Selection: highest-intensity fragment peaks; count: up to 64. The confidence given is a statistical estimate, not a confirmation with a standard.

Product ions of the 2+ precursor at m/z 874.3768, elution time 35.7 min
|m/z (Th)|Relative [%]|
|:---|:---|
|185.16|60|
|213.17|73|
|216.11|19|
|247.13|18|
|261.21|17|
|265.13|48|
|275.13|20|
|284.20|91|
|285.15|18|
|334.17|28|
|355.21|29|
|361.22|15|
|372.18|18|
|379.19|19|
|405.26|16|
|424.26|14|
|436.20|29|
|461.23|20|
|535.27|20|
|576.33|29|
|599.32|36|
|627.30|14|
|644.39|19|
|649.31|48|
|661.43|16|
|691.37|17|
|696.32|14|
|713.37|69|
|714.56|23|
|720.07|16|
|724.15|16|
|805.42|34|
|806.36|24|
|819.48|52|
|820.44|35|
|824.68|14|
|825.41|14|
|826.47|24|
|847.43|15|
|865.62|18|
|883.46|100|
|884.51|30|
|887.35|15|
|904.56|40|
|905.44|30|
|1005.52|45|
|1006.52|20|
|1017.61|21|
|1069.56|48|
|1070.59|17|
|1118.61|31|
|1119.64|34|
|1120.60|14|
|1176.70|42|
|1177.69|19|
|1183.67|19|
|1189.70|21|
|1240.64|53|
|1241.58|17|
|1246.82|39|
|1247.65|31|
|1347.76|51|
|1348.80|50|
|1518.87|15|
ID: EYSQGNWGINYNM[+15.9949]R
Estimated confidence: very high
PTMs: oxidation on M13; Calculated mass: 1746.7420 Da; Precursor mass error: -1.7 ppm; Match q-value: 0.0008; From protein: Uncharacterized protein (Ccel_2789, B8I7L6); Neutral mass: 1746.739 Da; Stretches of unproven order: E1-Q4, N12-R14
Peaks accounted for:
* 265.13 = a2
* 275.13 = b2-H2O
* 436.20 = y3
* 535.27 = y8(2+)
* 599.32 = y4
* 661.43 = b6-H2O
* 696.32 = y5-NH3
* 713.37 = y5
* 714.56 = y5 13C
* 826.47 = y6
* 847.43 = b7-H2O
* 865.62 = prec-H2O(2+)
* 883.46 = y7
* 884.51 = y7 13C
* 1069.56 = y8
* 1070.59 = y8 13C
* 1183.67 = y9
* 1240.64 = y10
* 1241.58 = y10 13C

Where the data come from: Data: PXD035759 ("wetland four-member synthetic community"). A four-species synthetic wetland community (cellulolytic fermenter, sulfate reducer, hydrogenotrophic and acetoclastic methanogens) was grown on cellulose for 7 days, with or without daily sulfate addition, to study cross-feeding and the response to sulfate intrusion. Cell pellets lysed in SDS/DTT buffer at 60 °C, TCA/acetone precipitation, filter-aided sample preparation with Trypsin/LysC digestion; 2D-LC-MS/MS, label-free, on an Orbitrap instrument. The digesting enzyme was trypsin. Spectra from LTQ Orbitrap Elite, fragmentation method HCD. Expect fragment mass errors of up to 0.5 m/z.